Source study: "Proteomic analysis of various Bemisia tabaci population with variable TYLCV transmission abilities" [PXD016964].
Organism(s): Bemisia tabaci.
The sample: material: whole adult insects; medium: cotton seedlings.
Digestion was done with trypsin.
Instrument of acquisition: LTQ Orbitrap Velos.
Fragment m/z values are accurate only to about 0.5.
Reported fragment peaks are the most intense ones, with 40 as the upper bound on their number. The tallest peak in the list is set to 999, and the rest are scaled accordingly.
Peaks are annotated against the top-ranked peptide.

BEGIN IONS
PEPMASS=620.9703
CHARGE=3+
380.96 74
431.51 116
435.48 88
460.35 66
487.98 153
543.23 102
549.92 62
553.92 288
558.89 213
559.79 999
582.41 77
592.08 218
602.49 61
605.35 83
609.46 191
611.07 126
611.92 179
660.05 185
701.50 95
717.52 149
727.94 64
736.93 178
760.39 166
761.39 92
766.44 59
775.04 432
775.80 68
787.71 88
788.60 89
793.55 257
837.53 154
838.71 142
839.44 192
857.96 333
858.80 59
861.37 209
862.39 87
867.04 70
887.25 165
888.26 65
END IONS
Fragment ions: 460.35 = y4; 760.39 = y6 +HY; 380.96 = y6++; 861.37 = y7 +T; 487.98 = y8++ +I; 660.05 = y12++; 717.52 = y13++ +D; 775.04 = y14++ +D; 559.79 = y15+++ +K; 592.08 = y16+++ +P; 543.23 = b5; 701.50 = b13++; 736.93 = b14++ +A; 793.55 = b15++ +I; 857.96 = b16++ +E; 605.35 = y5-H2O; 727.94 = b14-H2O++; 887.25 = b9 or y16++; 761.39 = y6 isotope; 862.39 = y7 isotope
Top candidate: SPKDDGGTEITHYAIEK
Chance of being right: 0.99
Other contenders: none
Elemental formula: C80H125N21O30 | Calculated monoisotopic mass: 1859.8901 Da | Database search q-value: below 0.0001 | Protein match: non-specific serine/threonine protein kinase (BEMITA_LOCUS13833, A0A9P0AP93) | Residues: 5095-5111 | Measured neutral mass: 1859.889 Da | Order not fixed by the main ion series: G6-E9, H12-Y13